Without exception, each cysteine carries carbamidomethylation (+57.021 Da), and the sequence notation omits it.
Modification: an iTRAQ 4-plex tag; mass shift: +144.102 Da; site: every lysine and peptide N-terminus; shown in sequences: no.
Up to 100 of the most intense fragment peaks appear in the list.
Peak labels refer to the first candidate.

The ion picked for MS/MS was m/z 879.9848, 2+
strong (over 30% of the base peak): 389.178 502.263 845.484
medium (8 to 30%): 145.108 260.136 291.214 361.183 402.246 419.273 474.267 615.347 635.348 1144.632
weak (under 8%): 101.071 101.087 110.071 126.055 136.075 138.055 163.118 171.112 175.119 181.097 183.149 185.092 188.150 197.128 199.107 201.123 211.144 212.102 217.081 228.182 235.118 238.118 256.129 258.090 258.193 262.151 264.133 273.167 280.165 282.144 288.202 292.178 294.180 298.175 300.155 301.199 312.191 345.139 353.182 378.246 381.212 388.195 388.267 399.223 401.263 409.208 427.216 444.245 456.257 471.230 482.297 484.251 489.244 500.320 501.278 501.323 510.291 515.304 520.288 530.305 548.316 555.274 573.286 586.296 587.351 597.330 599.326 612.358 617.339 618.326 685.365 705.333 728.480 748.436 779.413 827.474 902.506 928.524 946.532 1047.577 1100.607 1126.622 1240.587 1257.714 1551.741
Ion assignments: 101.071 imm(Q); 145.108 intact tag; 171.112 int PT-CO; 181.097 int PT-H2O; 183.149 int LP-CO; 199.107 int PT; 201.123 int IS; 211.144 int LP; 217.081 int SE; 260.136 b1; 280.165 int PIS-H2O; 282.144 int PTT-H2O; 291.214 y1; 294.180 int LPT-H2O; 298.175 int PIS; 300.155 int PTT; 312.191 int LPT; 345.139 int SEQ; 361.183 a2; 389.178 b2; 399.223 int TPIS; 401.263 y2-H2O; 402.246 y2-NH3; 419.273 y2; 427.216 int PISE; 474.267 a3; 484.251 b3-H2O; 502.263 b3; 510.291 int PTTPI; 530.305 y3-H2O; 548.316 y3; 555.274 int PISEQ; 587.351 a4; 597.330 b4-H2O; 615.347 b4; 617.339 y4-H2O; 618.326 y4-NH3; 635.348 y4; 748.436 y5; 827.474 y6-H2O; 845.484 y6; 928.524 y7-H2O; 946.532 y7; 1047.577 y8; 1126.622 y9-H2O; 1144.632 y9; 1257.714 y10
Proposed peptide: DEILPTTPISEQK (prob. 0.99)
Formula: C72[13C]6H131N17[15N]2O26 | Error: -5.9 ppm | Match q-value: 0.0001 | From protein: Small ribosomal subunit protein uS3 (Rps3, P62908) | Protein positions: 215-227 | Neutral mass: 1757.955 Da

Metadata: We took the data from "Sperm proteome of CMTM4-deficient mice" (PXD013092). Species sampled: Mus musculus. Conditions of this sample: material: sperm; itraq mix: Cmtm4 knockout and wild type. Digested with trypsin. These spectra were measured on Q Exactive.